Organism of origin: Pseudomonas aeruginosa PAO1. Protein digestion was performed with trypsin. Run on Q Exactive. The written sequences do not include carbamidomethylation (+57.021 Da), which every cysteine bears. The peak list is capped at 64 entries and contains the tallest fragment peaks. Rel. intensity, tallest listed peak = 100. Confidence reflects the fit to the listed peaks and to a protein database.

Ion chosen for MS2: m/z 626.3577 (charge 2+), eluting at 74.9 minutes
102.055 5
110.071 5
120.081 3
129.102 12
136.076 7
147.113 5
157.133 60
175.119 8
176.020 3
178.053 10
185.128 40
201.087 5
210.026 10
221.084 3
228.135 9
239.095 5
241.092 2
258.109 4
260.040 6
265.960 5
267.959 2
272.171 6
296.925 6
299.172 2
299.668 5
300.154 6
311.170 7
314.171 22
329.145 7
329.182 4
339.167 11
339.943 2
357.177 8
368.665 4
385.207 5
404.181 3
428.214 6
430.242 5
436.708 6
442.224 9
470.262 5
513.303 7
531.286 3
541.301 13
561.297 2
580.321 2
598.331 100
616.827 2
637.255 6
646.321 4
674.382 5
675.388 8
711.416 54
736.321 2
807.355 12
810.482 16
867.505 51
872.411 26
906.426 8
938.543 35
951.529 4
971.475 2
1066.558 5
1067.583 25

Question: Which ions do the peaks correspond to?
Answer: y1 +R (175.119); y2 +P (272.171); y4 +GT (430.242); y6 +PA (598.331); y6 2+ (299.668); y7 +L (711.416); y8 +V (810.482); y9 +G (867.505); y10 +A (938.543); y11 +E (1067.583); b2 +AI (185.128); b3 +E (314.171); b4 +A (385.207); b5 +G (442.224); b6 +V (541.301); y6-H2O (580.321); a2 (157.133); a6 (513.303); EA internal (201.087); AGV internal (228.135); EAG internal (258.109); EAGV internal (357.177); immonium E (102.055)

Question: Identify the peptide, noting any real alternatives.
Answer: AIEAGVLPAGTPR
Match probability: 0.99

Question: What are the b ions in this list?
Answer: b2, b3, b4, b5 and b6.

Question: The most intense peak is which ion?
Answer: You are looking at y6 at m/z 598.331, which corresponds to the last 6 residues (PAGTPR), charge 1+.

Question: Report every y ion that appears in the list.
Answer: y1, y2, y4, y6, y7, y8, y9, y10 and y11.